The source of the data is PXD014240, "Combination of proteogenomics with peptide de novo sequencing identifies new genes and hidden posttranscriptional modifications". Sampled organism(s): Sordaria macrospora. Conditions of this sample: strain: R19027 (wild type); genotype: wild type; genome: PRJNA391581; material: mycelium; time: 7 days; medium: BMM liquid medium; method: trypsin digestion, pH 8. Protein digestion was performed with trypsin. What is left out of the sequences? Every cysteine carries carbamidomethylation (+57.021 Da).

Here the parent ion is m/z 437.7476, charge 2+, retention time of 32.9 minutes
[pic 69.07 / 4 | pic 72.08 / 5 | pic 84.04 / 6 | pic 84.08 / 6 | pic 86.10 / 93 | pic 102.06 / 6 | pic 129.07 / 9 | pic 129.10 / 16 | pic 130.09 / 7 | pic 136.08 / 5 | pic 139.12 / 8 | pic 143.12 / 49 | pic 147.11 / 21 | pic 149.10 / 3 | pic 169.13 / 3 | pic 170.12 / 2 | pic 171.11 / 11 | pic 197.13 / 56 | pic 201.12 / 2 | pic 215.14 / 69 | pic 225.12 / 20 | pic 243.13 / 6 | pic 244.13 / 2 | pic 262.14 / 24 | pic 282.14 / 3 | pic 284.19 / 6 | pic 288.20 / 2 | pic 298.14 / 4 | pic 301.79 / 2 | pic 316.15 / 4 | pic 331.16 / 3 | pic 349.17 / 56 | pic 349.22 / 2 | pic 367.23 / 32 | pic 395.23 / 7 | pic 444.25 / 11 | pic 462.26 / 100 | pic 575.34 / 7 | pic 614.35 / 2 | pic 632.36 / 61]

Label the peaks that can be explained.
y4	462.26
Imm-L/I	86.10
a2	215.14
y6	632.36
y3	349.17
int(IG-CO)	143.12
y2	262.14
y1	147.11
b2-H2O	225.12
y1-H2O	129.10
int(IG)	171.11
y4-H2O	444.25
b4-H2O	395.23
y5	575.34
y1-NH3	130.09
Imm-K-NH3	84.08
b2	243.13
int(IGI)	284.19
a1	102.06
Imm-E-H2O	84.04
int(LSD-H2O)	298.14
int(LSD)	316.15
y3-H2O	331.16
b3-H2O	282.14
y2-H2O	244.13
y6-H2O	614.35
int(LS)	201.12

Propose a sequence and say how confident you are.
EIGILSDK
Confidence: 0.99
Other candidates: none close

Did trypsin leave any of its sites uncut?
No.

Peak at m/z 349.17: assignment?
That peak, m/z 349.17, is y3: the last 3 residues (SDK), charge 1+.

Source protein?
Dehydrogenase FUB6 (SMACR_08726, A0A8S8ZAX0), residues 112 to 119.